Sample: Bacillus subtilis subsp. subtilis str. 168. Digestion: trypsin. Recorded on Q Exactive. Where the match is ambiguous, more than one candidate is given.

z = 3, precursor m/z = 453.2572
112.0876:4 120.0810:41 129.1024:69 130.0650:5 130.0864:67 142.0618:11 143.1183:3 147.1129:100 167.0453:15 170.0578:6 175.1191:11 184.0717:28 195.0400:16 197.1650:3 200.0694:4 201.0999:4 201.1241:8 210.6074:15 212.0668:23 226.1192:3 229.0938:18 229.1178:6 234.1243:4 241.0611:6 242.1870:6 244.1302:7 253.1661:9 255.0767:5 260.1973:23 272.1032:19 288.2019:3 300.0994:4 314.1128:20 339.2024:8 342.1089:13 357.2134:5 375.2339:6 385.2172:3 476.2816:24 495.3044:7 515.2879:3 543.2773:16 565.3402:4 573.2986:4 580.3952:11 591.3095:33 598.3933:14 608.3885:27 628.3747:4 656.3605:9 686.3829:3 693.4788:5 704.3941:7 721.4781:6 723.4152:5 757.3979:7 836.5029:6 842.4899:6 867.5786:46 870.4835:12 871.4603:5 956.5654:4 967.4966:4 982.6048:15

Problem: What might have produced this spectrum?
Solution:
* NNFDLRPAGIIK (confidence 0.99)

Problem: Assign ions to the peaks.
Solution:
147.1129: y1
129.1024: y1-H2O
130.0864: y1-NH3
867.5786: y8
120.0810: imm(F)
260.1973: y2
212.0668: b2-NH3
229.0938: b2
982.6048: y9
598.3933: y6
339.2024: int. PAGI
201.1241: int. DL-CO
242.1870: y2-H2O
229.1178: int. DL
565.3402: y10++
201.0999: a2
112.0876: imm(R-NH3)
385.2172: int. DLR
226.1192: int. PAG

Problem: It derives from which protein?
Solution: S-adenosylmethionine synthase (metK, P54419), residues 346 to 357.